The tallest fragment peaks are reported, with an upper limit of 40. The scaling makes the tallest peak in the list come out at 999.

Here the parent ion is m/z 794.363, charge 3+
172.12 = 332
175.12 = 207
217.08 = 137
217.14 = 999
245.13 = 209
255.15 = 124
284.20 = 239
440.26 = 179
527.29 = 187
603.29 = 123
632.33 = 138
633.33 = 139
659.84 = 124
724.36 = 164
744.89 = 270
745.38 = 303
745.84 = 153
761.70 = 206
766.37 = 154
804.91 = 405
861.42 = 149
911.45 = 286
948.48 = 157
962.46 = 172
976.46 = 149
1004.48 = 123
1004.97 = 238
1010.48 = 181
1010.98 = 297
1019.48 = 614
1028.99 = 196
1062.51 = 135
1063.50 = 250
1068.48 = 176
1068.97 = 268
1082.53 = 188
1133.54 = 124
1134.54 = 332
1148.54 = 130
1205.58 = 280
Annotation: y1 175.12, y6 724.36, parent-H3PO4^3 761.70, y13^2 766.37, y7 861.42, y8 962.46, y9 1148.54
Rank 1: KGDRS[Phospho]PEPGQTWTHEVFSSR
Confidence in the match: fairly high, 90%
Close rivals: MISEGS[Phospho]SPIRC[Carbamidomethyl]PGQC[Carbamidomethyl]LSPAPR picked at isotope +1 (very low, 10%)
Another sequence also explains some of the peaks.
Modified residues: phosphorylation on S5
Chemical formula: C99H150N31O36P
Share of listed intensity explained: 13%
Bonds covered: 6 of 19
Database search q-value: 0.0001
Source protein: AHNAK nucleoprotein (Ahnak, E9Q616)
Location: 90-109
Protein's organism: Mus musculus
Order not fixed by the main ion series: K1-E7, P8-T11, E15-S19

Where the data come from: Organism(s): Mus musculus. Sample conditions: strain: C57; material: sensorimotor cortex homogenate; treatment: alpha-synuclein preformed fibrils; time: 3 months post-injection; extract: phosphopeptide enrichment (PolyMAC). Proteolytic enzyme: trypsin. Recorded with HCD fragmentation (instrument: Orbitrap Fusion Lumos).